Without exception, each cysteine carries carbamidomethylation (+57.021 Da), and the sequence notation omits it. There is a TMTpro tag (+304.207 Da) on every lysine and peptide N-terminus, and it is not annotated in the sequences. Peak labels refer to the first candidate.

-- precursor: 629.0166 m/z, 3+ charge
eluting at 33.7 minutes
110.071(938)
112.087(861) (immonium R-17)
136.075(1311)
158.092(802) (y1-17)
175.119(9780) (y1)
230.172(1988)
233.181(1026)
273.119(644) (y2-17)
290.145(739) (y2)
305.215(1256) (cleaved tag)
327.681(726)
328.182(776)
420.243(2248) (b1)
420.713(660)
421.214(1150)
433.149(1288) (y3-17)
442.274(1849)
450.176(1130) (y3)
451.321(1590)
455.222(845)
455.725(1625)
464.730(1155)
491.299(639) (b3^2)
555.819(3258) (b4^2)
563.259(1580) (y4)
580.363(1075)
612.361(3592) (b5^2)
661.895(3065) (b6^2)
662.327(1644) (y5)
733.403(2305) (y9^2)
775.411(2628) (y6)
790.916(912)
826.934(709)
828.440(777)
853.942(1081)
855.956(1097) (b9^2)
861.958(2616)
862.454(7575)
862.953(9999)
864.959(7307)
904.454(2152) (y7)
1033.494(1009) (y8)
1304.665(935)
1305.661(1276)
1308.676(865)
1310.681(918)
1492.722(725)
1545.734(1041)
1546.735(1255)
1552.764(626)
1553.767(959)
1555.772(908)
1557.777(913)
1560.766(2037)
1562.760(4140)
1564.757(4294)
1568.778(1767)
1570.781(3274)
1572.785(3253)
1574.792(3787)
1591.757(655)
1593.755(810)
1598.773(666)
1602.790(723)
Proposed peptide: DKEEIVICDR
Conf.: confident
Modifications: only the fixed ones
Calculated monoisotopic mass: 1884.0272 Da
Precursor error: +0.4 ppm
Matched intensity: 33%
Bonds covered: 9 of 9
Organism: Homo sapiens
Order taken from the database: none

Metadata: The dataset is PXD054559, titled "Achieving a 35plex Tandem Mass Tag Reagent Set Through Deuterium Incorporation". The biological source of the sample is Homo sapiens. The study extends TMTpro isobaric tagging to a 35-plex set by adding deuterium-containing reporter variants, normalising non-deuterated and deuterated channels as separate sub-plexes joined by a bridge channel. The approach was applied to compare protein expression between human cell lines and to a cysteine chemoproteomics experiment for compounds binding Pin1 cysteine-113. Sample conditions: material: cells. The digestion used trypsin. Peptides were fragmented with HCD.